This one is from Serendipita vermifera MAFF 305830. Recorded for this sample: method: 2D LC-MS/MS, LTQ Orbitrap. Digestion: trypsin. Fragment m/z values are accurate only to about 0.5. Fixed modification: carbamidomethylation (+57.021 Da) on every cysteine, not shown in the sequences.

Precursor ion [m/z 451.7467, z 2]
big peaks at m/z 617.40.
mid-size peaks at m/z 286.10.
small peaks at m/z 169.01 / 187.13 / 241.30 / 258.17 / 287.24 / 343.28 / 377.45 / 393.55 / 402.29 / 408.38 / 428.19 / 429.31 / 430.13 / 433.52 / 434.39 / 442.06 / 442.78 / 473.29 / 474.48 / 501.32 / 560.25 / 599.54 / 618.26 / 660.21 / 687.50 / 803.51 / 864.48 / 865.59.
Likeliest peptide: VWGSANIR - 0.60 or VWGSANLR - 0.40
Precursor neutral mass: 901.479 Da
Peak annotations, assuming the first: 617.40 y6 | 286.10 b2 | 442.78 prec-H2O++ | 402.29 y3 | 258.17 a2 | 618.26 y6 iso1 | 560.25 y5 | 803.51 y7 | 430.13 b4 | 599.54 y6-H2O